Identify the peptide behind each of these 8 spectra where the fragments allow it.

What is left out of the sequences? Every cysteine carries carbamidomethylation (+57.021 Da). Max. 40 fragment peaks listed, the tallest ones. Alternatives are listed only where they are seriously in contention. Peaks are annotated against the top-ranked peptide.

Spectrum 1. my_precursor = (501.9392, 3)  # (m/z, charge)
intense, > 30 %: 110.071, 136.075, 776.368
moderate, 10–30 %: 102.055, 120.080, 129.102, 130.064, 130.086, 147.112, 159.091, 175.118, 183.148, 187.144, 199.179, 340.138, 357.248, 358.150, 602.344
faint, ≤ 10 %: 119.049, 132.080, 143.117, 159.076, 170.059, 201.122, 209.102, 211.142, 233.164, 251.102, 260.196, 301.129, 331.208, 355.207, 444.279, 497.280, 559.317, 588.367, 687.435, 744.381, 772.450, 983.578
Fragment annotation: 147.112 [y1+], 260.196 [y2+], 357.248 [y3+], 444.279 [y4+], 602.344 [y6+], 772.450 [y8+], 129.102 [y1-H2O+], 130.086 [y1-NH3+], 358.150 [internal-GYH], 110.071 [imm(H)], 136.075 [imm(Y)]
Proposed sequence: YGYHPLAVSASPIK at M+1
Match confidence: 0.90
Runners-up: none close
Theoretical neutral mass: 1501.7929 Da; Neutral mass: 1502.796 Da (M+1 peak); Residues whose order the peaks leave open: Y1-L6, A7-V8, S9-A10

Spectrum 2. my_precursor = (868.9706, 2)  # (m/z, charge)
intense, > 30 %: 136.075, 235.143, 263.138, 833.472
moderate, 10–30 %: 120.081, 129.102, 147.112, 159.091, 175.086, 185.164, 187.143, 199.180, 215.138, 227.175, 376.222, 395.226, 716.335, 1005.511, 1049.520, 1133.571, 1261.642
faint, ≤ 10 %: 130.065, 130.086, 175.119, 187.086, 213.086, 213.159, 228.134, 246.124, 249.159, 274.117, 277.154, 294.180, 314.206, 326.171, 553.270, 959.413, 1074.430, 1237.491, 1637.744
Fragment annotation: 147.112 [y1+], 294.180 [y2+], 395.226 [y3+], 833.472 [y7+], 1005.511 [y9+], 1133.571 [y11+], 1261.642 [y13+], 263.138 [b2+], 376.222 [b3+], 129.102 [y1-H2O+], 130.086 [y1-NH3+], 277.154 [y2-NH3+], 235.143 [a2+], 185.164 [internal-IV-CO], 187.143 [internal-LT-CO], 199.180 [internal-LL-CO], 213.086 [internal-DP], 213.159 [internal-IV], 215.138 [internal-LT], 227.175 [internal-LL], 228.134 [internal-VGA], 326.171 [internal-PDL], 120.081 [imm(F)], 136.075 [imm(Y)]
Proposed sequence: VYIVGAGAGDPDLLTFK at M+1
Match confidence: 0.99
Runners-up: none close
Theoretical neutral mass: 1734.9192 Da; Neutral mass: 1735.927 Da (M+1 peak); Residues whose order the peaks leave open: V1-Y2, G5-A6, G7-A8, G9-D10, P11-L14

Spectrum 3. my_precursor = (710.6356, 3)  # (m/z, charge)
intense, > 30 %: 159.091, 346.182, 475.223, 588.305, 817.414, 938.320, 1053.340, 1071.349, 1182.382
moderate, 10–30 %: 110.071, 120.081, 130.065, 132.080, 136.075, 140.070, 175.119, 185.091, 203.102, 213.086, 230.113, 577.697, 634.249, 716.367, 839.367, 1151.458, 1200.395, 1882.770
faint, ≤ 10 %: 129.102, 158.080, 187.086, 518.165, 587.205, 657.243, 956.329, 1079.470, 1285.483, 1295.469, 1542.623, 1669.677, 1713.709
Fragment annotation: 175.119 [y1+], 346.182 [y3+], 475.223 [y4+], 588.305 [y5+], 716.367 [y6+], 817.414 [y7+], 1713.709 [y15+], 1071.349 [b9+], 1200.395 [b10+], 1882.770 [y16-NH3+], 213.086 [b2-H2O+], 1053.340 [b9-H2O+], 1182.382 [b10-H2O+], 1295.469 [b11-H2O+], 203.102 [a2+], 230.113 [internal-TQ], 159.091 [imm(W)]
Proposed sequence: ETWGDLTDDEITQLEGNR with a calcium ion in place of two protons (+37.947 Da); the site is not settled
Match confidence: 0.90
Runners-up: none close
Neutral mass: 2128.885 Da

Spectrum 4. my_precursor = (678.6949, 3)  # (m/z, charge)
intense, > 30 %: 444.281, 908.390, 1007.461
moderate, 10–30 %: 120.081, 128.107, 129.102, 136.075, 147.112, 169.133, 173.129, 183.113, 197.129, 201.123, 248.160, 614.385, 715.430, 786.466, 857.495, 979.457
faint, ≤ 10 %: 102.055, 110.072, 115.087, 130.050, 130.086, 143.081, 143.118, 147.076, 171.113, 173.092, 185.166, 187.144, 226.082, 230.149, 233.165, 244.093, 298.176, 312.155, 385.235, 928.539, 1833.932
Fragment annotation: 147.112 [y1+], 248.160 [y2+], 444.281 [y4+], 614.385 [y6+], 715.430 [y7+], 786.466 [y8+], 857.495 [y9+], 928.539 [y10+], 1833.932 [y18+], 201.123 [b2+], 908.390 [b8+], 1007.461 [b9+], 129.102 [y1-H2O+], 130.086 [y1-NH3+], 230.149 [y2-H2O+], 183.113 [b2-H2O+], 173.129 [a2+], 115.087 [internal-AA-CO], 143.081 [internal-AA], 143.118 [internal-VA-CO], 169.133 [internal-PV-CO], 171.113 [internal-VA], 173.092 [internal-AT], 197.129 [internal-PV], 226.082 [internal-NE-H2O], 244.093 [internal-NE], 298.176 [internal-PVT], 102.055 [imm(E)]
Proposed sequence: VTENEIAEVVAAATGIPVTK, carrying a sodium ion in place of a proton (+21.982 Da) at an undetermined site
Match confidence: 0.90
Runners-up: none close
Neutral mass: 2033.063 Da

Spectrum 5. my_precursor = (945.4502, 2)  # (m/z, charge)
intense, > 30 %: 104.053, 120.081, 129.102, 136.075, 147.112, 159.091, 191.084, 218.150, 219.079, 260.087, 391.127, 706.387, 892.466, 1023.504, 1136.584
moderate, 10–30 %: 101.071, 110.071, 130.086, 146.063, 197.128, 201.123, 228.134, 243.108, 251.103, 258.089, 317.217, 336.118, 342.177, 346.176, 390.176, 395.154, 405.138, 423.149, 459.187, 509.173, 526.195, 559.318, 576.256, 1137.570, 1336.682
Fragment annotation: 147.112 [y1+], 218.150 [y2+], 317.217 [y3+], 559.318 [y5+], 706.387 [y6+], 892.466 [y7+], 1023.504 [y8+], 1136.584 [y9+], 219.079 [b2+], 391.127 [b4+], 129.102 [y1-H2O+], 130.086 [y1-NH3+], 201.123 [y2-NH3+], 258.089 [b3-H2O+], 191.084 [a2+], 228.134 [internal-QV], 243.108 [internal-NQ], 251.103 [internal-YS], 260.087 [internal-SGD], 336.118 [internal-GDY], 342.177 [internal-NQV], 390.176 [internal-FNQ], 423.149 [internal-SGDY], 576.256 [internal-WFNQ], 101.071 [imm(Q)], 104.053 [imm(M)], 120.081 [imm(F)], 136.075 [imm(Y)], 159.091 [imm(W)]
Proposed sequence: MSGDYSLLMWFNQVAK
Match confidence: 0.75
Runners-up: anything else (prob. 0.25)
Neutral mass: 1888.886 Da

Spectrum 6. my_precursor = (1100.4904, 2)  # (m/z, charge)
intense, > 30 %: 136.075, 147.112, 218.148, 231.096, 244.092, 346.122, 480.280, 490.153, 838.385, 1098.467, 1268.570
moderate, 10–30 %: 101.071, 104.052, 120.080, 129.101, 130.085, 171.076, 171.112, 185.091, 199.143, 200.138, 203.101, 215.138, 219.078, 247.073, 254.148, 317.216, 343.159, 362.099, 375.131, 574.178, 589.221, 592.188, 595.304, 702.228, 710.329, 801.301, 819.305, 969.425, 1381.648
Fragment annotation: 147.112 [y1+], 218.148 [y2+], 317.216 [y3+], 480.280 [y4+], 595.304 [y5+], 710.329 [y6+], 838.385 [y8+], 969.425 [y9+], 1098.467 [y10+], 1268.570 [y12+], 1381.648 [y13+], 231.096 [b2+], 346.122 [b3+], 592.188 [b5+], 819.305 [b7+], 129.101 [y1-H2O+], 130.085 [y1-NH3+], 200.138 [y2-H2O+], 574.178 [b5-H2O+], 702.228 [b6-H2O+], 801.301 [b7-H2O+], 203.101 [a2+], 171.112 [internal-LG], 219.078 [internal-DM-CO], 244.092 [internal-DQ], 247.073 [internal-DM], 343.159 [internal-DQV], 362.099 [internal-DMD], 375.131 [internal-MDQ], 490.153 [internal-DMDQ], 101.071 [imm(Q)], 104.052 [imm(M)], 136.075 [imm(Y)]
Proposed sequence: TEDMDQVLGLEMGADDYVAK
Match confidence: 0.99
Runners-up: none close
Theoretical neutral mass: 2198.9712 Da; Neutral mass: 2198.966 Da; Residues whose order the peaks leave open: T1-E2, M4-D5, Q6-V7, G9-L10, G13-A14

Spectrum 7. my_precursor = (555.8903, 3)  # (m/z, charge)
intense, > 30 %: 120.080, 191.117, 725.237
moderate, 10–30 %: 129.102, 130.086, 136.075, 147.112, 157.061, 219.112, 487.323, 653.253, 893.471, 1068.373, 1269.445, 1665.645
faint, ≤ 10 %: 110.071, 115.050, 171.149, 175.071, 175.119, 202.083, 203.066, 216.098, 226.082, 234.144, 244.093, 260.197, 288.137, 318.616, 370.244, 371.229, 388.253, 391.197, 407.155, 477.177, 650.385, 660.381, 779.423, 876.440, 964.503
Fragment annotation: 147.112 [y1+], 234.144 [y2+], 203.066 [b2+], 725.237 [b6+], 1068.373 [b9+], 1269.445 [b11+], 129.102 [y1-H2O+], 130.086 [y1-NH3+], 175.071 [a2+], 1665.645 [precursor+], 136.075 [imm(Y)]
Proposed sequence: SDLQQDLDDSNYSK plus a calcium ion in place of two protons (+37.947 Da), site not determined
Match confidence: 0.40
Runners-up: anything else (prob. 0.60)
Neutral mass: 1664.649 Da

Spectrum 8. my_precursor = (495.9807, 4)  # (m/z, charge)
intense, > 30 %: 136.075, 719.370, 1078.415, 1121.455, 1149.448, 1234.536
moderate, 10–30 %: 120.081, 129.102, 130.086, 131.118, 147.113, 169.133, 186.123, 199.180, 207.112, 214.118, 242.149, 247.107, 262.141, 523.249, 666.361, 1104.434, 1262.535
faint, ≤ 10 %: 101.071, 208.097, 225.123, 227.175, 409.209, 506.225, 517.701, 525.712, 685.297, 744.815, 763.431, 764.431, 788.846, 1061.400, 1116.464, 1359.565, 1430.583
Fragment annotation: 147.113 [y1+], 262.141 [y2+], 409.209 [y3+], 523.249 [y4+], 719.370 [y6+], 788.846 [y14++], 242.149 [b2+], 1078.415 [b9+], 1149.448 [b10+], 1262.535 [b11+], 129.102 [y1-H2O+], 130.086 [y1-NH3+], 506.225 [y4-NH3+], 744.815 [y13-NH3++], 225.123 [b2-NH3+], 1121.455 [a10+], 1234.536 [a11+], 186.123 [internal-VN-CO], 214.118 [internal-VN], 101.071 [imm(Q)], 120.081 [imm(F)], 136.075 [imm(Y)]
Proposed sequence: LQYAQDTYGAIPVNFDK + a calcium ion in place of two protons (+37.947 Da) (site open)
Match confidence: 0.90
Runners-up: none close
Neutral mass: 1979.894 Da

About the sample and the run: The proteins underwent trypsin digestion. Instrument used: Q Exactive. Fragment peaks have been charge-reduced to 1+ wherever their charge could be determined.